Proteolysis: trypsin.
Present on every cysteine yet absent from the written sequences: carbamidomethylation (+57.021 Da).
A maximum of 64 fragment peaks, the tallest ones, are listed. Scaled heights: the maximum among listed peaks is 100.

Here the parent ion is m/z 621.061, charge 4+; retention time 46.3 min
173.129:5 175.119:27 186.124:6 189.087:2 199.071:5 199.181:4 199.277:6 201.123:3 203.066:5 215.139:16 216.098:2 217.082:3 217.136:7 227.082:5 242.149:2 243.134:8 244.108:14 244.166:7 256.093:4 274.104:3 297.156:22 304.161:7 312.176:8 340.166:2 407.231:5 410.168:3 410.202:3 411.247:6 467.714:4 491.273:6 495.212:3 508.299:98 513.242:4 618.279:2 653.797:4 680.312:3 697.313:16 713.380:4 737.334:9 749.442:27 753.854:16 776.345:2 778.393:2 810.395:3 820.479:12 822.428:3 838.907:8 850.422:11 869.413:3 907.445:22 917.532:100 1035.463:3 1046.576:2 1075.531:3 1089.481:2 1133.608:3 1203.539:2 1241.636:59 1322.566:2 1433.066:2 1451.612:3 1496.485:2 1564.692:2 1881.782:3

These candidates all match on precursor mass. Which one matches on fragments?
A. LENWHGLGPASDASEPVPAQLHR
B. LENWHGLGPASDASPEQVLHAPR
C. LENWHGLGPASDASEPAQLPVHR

(C)

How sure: 99%
Assignments:
- y8, 917.532
- y4, 508.299
- y6, 749.442
- y1, 175.119
- internal PAQ, 297.156
- b8, 907.445
- a2, 215.139
- y7, 820.479
- b7, 850.422
- b6, 737.334
- b2, 243.134
- y2, 312.176
- y4-NH3, 491.273
- y3, 411.247
- internal SE-H2O, 199.071
- internal SD, 203.066
- internal ASD-H2O, 256.093
- b10, 1075.531
- y10, 1133.608
- internal ASD, 274.104
- internal SE, 217.082
- b5, 680.312
- a7, 822.428
- internal NWHG, 495.212
- b15, 1564.692
- internal SE-CO, 189.087
- y9, 1046.576
- internal QL, 242.149